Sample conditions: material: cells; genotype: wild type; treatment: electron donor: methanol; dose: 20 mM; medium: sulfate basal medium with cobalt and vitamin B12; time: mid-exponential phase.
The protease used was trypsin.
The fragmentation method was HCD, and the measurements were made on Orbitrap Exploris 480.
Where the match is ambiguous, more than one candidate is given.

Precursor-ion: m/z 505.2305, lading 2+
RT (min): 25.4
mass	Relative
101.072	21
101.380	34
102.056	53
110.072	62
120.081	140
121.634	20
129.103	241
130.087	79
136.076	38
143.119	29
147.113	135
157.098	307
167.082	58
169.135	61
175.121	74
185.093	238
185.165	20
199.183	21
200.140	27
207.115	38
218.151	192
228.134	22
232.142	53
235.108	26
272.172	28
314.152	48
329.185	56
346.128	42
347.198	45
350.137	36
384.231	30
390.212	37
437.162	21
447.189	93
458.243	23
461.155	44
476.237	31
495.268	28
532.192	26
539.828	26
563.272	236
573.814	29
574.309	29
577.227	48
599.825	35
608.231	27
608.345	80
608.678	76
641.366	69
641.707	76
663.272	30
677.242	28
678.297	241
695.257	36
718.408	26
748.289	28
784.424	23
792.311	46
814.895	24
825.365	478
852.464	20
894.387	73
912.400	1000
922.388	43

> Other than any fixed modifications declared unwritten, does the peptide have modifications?
None.

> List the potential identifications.
PSFDSEEAK (99%)

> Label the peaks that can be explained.
102.056 -> imm(E) | 120.081 -> imm(F) | 129.103 -> y(1)-H2O | 130.087 -> y(1)-NH3 | 147.113 -> y(1) | 157.098 -> a(2) | 167.082 -> b(2)-H2O | 185.093 -> b(2) | 200.140 -> y(2)-H2O | 207.115 -> internal SF-CO | 218.151 -> y(2) | 235.108 -> internal SF | 314.152 -> b(3)-H2O | 329.185 -> y(3)-H2O | 346.128 -> internal SEE | 347.198 -> y(3) | 350.137 -> internal SFD | 447.189 -> b(4) | 461.155 -> internal DSEE | 476.237 -> y(4) | 563.272 -> y(5) | 663.272 -> b(6) | 678.297 -> y(6) | 792.311 -> b(7) | 825.365 -> y(7) | 894.387 -> y(8)-H2O | 912.400 -> y(8)

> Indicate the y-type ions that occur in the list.
y1, y2, y3, y4, y5, y6, y7 and y8.

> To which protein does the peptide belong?
cytochrome-c3 hydrogenase (C3Y92_13765, A0A4P6HM32, Solidesulfovibrio carbinolicus), residues 250 to 258.

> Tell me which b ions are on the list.
b2, b4, b6 and b7.